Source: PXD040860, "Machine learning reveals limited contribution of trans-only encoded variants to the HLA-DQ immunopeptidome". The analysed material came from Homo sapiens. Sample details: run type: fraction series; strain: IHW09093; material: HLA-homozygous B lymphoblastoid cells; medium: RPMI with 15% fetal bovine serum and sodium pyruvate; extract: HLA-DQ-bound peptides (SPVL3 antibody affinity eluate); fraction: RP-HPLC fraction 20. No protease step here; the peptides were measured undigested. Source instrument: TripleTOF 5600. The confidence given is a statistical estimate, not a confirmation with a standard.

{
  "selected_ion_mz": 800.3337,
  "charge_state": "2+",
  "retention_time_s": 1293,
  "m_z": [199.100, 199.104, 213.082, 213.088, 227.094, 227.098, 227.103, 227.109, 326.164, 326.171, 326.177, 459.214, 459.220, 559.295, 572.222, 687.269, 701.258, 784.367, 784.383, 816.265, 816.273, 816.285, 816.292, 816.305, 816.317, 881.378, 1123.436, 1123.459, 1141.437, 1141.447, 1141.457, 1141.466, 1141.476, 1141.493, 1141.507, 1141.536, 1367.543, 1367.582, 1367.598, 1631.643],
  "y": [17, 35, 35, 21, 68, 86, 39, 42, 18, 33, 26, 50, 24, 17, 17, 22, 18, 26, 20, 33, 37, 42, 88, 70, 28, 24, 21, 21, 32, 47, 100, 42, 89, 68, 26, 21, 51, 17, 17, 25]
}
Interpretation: DPESEEEPDLPEVD [90%]
Chemical formula: C66H98N14O32; Calculated monoisotopic mass: 1598.6472 Da; Share of listed intensity explained: 30%; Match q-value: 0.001; Source protein: Interferon alpha/beta receptor 2 (IFNAR2, P48551); Location: 361-374; Precursor neutral mass: 1598.653 Da; Residues whose order the peaks leave open: D1-P2, E3-E6, P8-L10, P11-E12, V13-D14
What each peak is:
- 213.088: b2
- 326.171: int PDL
- 459.214: y4
- 572.222: int PESEE
- 687.269: b6
- 701.258: int PESEEE
- 784.367: y7
- 816.292: b7
- 1123.436: b10-18
- 1141.457: b10
- 1367.543: b12